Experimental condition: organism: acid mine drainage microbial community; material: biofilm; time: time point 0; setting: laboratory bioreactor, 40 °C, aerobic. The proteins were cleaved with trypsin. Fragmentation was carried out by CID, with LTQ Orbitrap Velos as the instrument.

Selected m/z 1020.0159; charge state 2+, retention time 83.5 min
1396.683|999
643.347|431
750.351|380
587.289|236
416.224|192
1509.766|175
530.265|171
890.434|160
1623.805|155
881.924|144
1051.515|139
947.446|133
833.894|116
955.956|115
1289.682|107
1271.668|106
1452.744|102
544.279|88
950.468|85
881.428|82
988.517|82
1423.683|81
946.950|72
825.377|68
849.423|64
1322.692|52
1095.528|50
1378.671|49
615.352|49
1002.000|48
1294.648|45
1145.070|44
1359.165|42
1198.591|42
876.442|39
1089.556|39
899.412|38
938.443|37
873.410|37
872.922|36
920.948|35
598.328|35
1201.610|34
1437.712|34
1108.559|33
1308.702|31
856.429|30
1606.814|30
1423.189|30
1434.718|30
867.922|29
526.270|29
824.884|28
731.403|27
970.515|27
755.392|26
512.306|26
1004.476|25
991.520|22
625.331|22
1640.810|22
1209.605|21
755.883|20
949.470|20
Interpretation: VVEAMLPTFTTVYGNPGSR (high, 99%)
Modifications: none
Calculated monoisotopic mass: 2038.0194 Da
Intensity explained: 65%
Backbone bonds with an ion: 13 of 18
Precursor neutral mass: 2038.017 Da
Residues the ladder does not order: P7-T8, P16-R19
Peak labels: y4 at 416.224, b5 at 530.265, y6 at 587.289, a6 at 615.352, b6-H2O at 625.331, b6 at 643.347, y7 at 750.351, y14 2+ at 755.392, y8 at 849.423, y16 2+ at 856.429, y17 2+ at 920.948, y9 at 950.468, b9-H2O at 970.515, b9 at 988.517, y10 at 1051.515, b10 at 1089.556, y11 at 1198.591, b12-H2O at 1271.668, b12 at 1289.682, y13-H2O at 1378.671, y13 at 1396.683, b13-H2O at 1434.718, b13 at 1452.744, b14 at 1509.766, b15 at 1623.805, y15 at 1640.810